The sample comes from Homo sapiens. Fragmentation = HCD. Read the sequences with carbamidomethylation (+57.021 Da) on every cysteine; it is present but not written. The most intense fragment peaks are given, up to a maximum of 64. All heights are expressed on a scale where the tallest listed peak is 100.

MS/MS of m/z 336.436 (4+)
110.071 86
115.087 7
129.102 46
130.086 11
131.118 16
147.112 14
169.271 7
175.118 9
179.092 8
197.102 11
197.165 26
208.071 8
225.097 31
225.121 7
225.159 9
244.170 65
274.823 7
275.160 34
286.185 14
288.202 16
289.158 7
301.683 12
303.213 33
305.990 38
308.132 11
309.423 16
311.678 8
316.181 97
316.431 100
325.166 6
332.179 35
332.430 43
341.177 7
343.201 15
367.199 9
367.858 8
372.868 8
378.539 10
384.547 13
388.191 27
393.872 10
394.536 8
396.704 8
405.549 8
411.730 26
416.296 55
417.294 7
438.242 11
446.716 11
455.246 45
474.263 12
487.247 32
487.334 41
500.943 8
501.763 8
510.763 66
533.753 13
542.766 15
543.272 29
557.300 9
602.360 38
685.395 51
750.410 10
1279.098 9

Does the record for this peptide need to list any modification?
Yes: oxidation on M6.

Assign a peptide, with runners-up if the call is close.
{"KLQSHM[Oxidation]DALRK": "99%"}

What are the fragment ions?
immonium H at 110.071, y1-H2O at 129.102, y1-NH3 at 130.086, y1 at 147.112, b2-NH3 at 225.159, y4++ at 244.170, y2-NH3 at 286.185, b5-NH3++ at 289.158, y5++ at 301.683, y2 at 303.213, y8+++ at 325.166, p-NH3++++ at 332.179, p-NH3++++ isotope at 332.430, y10+++ at 405.549, y3 at 416.296, y8-CH4SO++ at 455.246, y8++ at 487.247, y4 at 487.334, y9-NH3++ at 542.766, y5 at 602.360, y6-CH4SO at 685.395